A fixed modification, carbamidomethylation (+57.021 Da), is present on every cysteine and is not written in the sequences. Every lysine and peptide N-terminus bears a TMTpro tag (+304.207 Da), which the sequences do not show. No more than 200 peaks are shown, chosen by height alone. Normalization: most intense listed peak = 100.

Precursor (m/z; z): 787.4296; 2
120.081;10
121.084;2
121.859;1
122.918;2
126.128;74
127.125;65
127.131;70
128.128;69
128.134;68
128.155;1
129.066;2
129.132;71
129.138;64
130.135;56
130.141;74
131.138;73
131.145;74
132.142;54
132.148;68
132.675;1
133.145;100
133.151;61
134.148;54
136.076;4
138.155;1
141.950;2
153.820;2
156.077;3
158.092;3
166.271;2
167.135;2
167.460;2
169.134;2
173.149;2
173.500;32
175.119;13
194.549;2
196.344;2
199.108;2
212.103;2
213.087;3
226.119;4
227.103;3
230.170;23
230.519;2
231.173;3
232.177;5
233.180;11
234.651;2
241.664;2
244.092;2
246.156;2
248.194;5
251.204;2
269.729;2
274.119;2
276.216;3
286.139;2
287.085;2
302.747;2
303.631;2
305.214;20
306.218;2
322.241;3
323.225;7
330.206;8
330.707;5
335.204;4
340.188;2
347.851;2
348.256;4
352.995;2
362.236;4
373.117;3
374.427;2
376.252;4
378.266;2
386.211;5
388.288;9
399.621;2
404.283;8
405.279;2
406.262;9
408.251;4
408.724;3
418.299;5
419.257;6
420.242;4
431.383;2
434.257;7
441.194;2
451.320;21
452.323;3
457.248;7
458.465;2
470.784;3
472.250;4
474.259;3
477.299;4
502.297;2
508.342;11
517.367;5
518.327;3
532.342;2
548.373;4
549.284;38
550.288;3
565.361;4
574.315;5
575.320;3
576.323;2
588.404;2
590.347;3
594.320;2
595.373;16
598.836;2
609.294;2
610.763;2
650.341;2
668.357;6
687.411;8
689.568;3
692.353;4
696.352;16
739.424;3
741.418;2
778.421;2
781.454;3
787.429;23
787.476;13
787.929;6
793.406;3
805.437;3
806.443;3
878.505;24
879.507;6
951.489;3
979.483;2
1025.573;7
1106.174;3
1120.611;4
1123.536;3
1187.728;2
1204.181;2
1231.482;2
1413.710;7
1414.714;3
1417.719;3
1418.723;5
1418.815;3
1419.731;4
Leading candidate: EDFPWSGK (very strong, 99%)
Modified residues: only the fixed ones
Chemical formula: C61[13C]14H110N12[15N]4O20
Calculated monoisotopic mass: 1572.8433 Da
Precursor mass error: +0.8 ppm
Cleavages seen: 7 of 7
Protein match: ATP-dependent DNA helicase Q1 (Recql, Q6AYJ1)
Location: 71-78
Neutral mass: 1572.845 Da
Stretches of unproven order: none
Identified fragments:
immonium F 120.081
immonium F isotope 121.084
reporter 126.128
reporter 127.125
reporter 127.131
reporter 128.128
reporter 128.134
reporter 129.132
reporter 129.138
reporter 130.135
reporter 130.141
reporter 131.138
reporter 131.145
reporter 132.142
reporter 132.148
reporter 133.145
reporter 133.151
reporter 134.148
cleaved tag 305.214
cleaved tag isotope 306.218
a1 406.262
b1 434.257
y1 451.320
y1 isotope 452.323
y2 508.342
b2 549.284
b2 isotope 550.288
y3 595.373
a3 668.357
b3 696.352
precursor-H2O 2+ 778.421
y4 781.454
precursor 2+ 787.429
precursor 2+ isotope 787.929
b4 793.406
y5 878.505
y5 isotope 879.507
a5 951.489
b5 979.483
y6 1025.573
b7 1123.536

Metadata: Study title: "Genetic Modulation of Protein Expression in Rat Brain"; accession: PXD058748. The biological material was derived from Rattus norvegicus. Conditions of this sample: material: whole brain. Enzymatic digestion was performed using trypsin. The measurements used Orbitrap Fusion as the mass spectrometer and HCD for fragmentation.